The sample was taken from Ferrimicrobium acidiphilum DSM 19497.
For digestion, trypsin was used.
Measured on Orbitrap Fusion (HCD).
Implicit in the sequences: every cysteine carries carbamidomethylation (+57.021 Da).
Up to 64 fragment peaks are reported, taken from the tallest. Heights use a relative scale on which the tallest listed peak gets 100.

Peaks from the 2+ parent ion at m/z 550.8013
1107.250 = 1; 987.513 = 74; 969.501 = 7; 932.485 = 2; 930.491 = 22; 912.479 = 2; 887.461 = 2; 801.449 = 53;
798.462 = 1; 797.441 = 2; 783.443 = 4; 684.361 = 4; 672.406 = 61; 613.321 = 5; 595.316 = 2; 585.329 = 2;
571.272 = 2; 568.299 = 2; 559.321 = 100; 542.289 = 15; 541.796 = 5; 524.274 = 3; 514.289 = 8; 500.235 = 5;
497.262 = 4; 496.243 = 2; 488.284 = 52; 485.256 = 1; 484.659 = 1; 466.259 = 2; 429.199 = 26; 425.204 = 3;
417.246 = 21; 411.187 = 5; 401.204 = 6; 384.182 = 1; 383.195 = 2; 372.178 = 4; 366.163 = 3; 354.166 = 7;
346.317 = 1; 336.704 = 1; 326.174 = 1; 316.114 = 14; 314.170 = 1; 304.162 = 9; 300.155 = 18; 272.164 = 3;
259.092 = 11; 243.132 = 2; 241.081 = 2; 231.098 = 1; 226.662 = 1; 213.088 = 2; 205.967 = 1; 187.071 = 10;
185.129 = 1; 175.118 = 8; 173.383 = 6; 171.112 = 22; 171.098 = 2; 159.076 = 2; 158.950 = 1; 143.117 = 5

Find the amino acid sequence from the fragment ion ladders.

The precursor's neutral mass is 1099.588 Da, given m/z 550.8013 and charge 2+.

Reading from the C-terminal end, the y series starts at water plus a proton (19.018):
y1 175.118: +156.100 = R
y2 304.162: +129.044 = E
y3 417.246: +113.084 = L/I
y4 488.284: +71.038 = A
y5 559.321: +71.037 = A
y6 672.406: +113.085 = L/I
y7 801.449: +129.043 = E
y8 930.491: +129.042 = E
y9 987.513: +57.022 = G
From the final y ion to the full peptide (MH+): 113.08 = L/I

With a proton (1.007) as the starting point, the b ladder from the N-terminus reads:
b2 171.112: +170.105 = a gap consistent with A + V, or G + L/I
b3 300.155: +129.043 = E
b4 429.199: +129.044 = E
b6 613.321: +184.122 = a gap consistent with A + L/I
b7 684.361: +71.040 = A
b8 797.441: +113.080 = L/I
Step from the final b ion to the whole peptide (MH+ - H2O): 285.14 = a gap consistent with E + R, or V + W

We match the spectrum to LGEELAALER, calculated mass 1099.587 Da. Telling L from I takes more than these masses.

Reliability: 0.99
Peak assignments: {"143.117": "a2", "159.076": "GE-CO internal", "171.112": "b2", "175.118": "y1", "185.129": "LA internal", "187.071": "GE internal", "231.098": "EE-CO internal", "241.081": "EE-H2O internal", "243.132": "EL internal", "259.092": "EE internal", "272.164": "a3", "300.155": "b3", "304.162": "y2", "314.170": "ELA internal", "316.114": "GEE internal", "336.704": "y6^2", "354.166": "EEL-H2O internal", "372.178": "EEL internal", "401.204": "a4", "411.187": "b4-H2O", "417.246": "y3", "429.199": "b4", "485.256": "y9-H2O^2", "488.284": "y4", "524.274": "b5-H2O", "541.796": "prec-H2O^2", "559.321": "y5", "585.329": "a6", "613.321": "b6", "672.406": "y6", "684.361": "b7", "783.443": "y7-H2O", "797.441": "b8", "801.449": "y7", "912.479": "y8-H2O", "930.491": "y8", "969.501": "y9-H2O", "987.513": "y9"}